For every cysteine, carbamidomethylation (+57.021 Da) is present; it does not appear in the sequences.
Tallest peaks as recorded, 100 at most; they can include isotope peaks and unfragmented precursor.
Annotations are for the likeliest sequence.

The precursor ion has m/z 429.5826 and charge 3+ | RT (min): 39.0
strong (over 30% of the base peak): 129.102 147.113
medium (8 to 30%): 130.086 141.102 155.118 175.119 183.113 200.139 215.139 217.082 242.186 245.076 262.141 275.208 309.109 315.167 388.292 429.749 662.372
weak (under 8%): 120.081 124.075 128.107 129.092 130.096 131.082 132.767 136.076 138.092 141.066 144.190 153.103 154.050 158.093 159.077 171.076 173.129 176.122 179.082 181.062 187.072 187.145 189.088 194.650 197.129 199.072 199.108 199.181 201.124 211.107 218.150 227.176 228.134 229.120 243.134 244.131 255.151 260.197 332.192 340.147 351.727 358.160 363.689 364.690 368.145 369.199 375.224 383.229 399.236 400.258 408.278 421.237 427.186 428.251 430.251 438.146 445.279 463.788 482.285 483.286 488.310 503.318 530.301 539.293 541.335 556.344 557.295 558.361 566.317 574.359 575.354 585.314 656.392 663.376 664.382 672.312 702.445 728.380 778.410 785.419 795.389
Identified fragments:
129.102 y1-H2O
147.113 y1
200.139 a2
130.086 y1-NH3
388.292 y3
275.208 y2
315.167 a3
428.251 LKAD internal
574.359 y5
228.134 b2
194.650 y3++
358.160 LDE internal
556.344 y5-H2O
408.278 y7++
702.445 y6
463.788 y8-H2O++
211.107 b2-NH3
503.318 y4
530.301 y9++
351.727 y6++
Best hit: NLDELKADIKK
Estimated probability: 0.99
Lower-ranked matches: none close
Error: +1.4 ppm | Bond coverage: 8 of 10 | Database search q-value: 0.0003 | Taxon: Treponema denticola | Precursor neutral mass: 1285.726 Da | Order not fixed by the main ion series: N1-L2, D3-E4

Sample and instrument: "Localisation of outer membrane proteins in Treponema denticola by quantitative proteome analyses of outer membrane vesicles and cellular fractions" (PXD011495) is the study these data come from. The biological source of the sample is Treponema denticola ATCC 35405. Recorded for this sample: strain: ATCC 35405. The protease used was trypsin. Recorded with HCD fragmentation (instrument: Q Exactive).